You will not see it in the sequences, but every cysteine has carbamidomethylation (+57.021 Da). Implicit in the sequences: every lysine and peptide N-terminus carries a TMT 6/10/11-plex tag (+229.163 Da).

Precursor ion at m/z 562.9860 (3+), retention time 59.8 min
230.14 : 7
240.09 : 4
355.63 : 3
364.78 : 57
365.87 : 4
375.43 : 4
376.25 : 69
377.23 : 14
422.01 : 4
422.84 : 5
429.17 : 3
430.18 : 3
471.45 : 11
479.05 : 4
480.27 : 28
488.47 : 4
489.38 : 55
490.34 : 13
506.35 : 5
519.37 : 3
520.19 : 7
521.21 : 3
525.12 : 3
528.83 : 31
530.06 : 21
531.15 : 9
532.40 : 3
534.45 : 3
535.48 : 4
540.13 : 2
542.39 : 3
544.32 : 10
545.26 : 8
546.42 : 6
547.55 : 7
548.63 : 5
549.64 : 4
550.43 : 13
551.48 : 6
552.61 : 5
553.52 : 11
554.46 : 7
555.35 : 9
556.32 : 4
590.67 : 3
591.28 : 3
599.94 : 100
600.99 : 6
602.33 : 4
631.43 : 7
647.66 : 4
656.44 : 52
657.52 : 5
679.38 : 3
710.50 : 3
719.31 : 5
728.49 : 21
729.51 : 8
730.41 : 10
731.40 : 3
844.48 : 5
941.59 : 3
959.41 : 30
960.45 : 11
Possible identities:
* TAEAQNDPAALK	99%
Error: +0.5 ppm | Explained intensity: 71% | Cleavages seen: 7 of 11 | Residues whose order the peaks leave open: T1-A4
Peak labels:
| m/z | ion |
|---|---|
| 364.78 | y5²⁺ |
| 376.25 | y1 |
| 377.23 | y1 M+1 |
| 471.45 | b7-H2O²⁺ or y2-H2O |
| 480.27 | b7²⁺ |
| 489.38 | y2 |
| 490.34 | y2 M+1 |
| 528.83 | b8²⁺ |
| 542.39 | y3-H2O |
| 555.35 | b9-H2O²⁺ |
| 599.94 | b10²⁺ |
| 602.33 | b4 |
| 631.43 | y4 |
| 656.44 | b11²⁺ |
| 710.50 | y5-H2O |
| 728.49 | y5 |
| 729.51 | y5 M+1 |
| 730.41 | b5 |
| 731.40 | b5 M+1 |
| 844.48 | b6 |
| 959.41 | b7 |
| 960.45 | b7 M+1 |

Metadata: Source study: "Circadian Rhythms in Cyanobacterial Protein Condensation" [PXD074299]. Biological source: Synechococcus elongatus PCC 7942 = FACHB-805. Recorded for this sample: strain: PCC 7942; time: dawn; extract: soluble supernatant fraction. Proteins were subjected to digestion with trypsin. MS instrument: Orbitrap Fusion Lumos | fragmentation: CID. Fragments were measured at unit resolution, so match them within 0.5 m/z.